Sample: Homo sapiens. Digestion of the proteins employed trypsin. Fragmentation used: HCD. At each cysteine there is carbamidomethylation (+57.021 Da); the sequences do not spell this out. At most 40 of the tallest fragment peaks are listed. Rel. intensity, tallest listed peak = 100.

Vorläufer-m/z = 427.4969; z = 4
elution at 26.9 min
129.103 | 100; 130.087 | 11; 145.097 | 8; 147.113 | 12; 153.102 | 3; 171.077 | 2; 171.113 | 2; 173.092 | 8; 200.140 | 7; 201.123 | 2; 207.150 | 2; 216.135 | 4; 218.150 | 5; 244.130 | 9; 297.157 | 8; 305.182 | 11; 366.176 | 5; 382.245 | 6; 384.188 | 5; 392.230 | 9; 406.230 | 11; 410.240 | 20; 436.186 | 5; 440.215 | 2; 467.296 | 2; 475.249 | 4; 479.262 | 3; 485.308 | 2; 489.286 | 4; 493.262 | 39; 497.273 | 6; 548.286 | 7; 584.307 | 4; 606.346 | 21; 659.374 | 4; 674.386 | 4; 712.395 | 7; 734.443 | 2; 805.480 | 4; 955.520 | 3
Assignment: EGKISSKTAAKLSTSAK
Conf.: 0.99
Modifications: none; Formula: C72H131N21O26; Precursor mass error: +0.6 ppm; Backbone bonds with an ion: 9 of 16; Protein: Ubiquitin-conjugating enzyme E2 E2 (UBE2E2, Q96LR5); Species: Homo sapiens; Observed mass: 1705.958 Da; Residues whose order the peaks leave open: E1-K7, T8-A9
Peak annotations:
129.103 | 100 y1-H2O; 130.087 | 11 y1-NH3; 145.097 | 8 internal-TA-CO; 147.113 | 12 y1; 153.102 | 3 unassigned; 171.077 | 2 unassigned; 171.113 | 2 unassigned; 173.092 | 8 internal-TA; 200.140 | 7 y2-H2O; 201.123 | 2 y2-NH3; 207.150 | 2 unassigned; 216.135 | 4 internal-SK; 218.150 | 5 y2; 244.130 | 9 internal-TAA; 297.157 | 8 b3-H2O; 305.182 | 11 y3; 366.176 | 5 unassigned; 382.245 | 6 unassigned; 384.188 | 5 unassigned; 392.230 | 9 unassigned; 406.230 | 11 y4; 410.240 | 20 b4-H2O; 436.186 | 5 unassigned; 440.215 | 2 unassigned; 467.296 | 2 unassigned; 475.249 | 4 y5-H2O; 479.262 | 3 unassigned; 485.308 | 2 unassigned; 489.286 | 4 y10++; 493.262 | 39 y5; 497.273 | 6 unassigned; 548.286 | 7 unassigned; 584.307 | 4 b6-H2O; 606.346 | 21 y6; 659.374 | 4 unassigned; 674.386 | 4 unassigned; 712.395 | 7 b7-H2O; 734.443 | 2 y7; 805.480 | 4 y8; 955.520 | 3 b10-H2O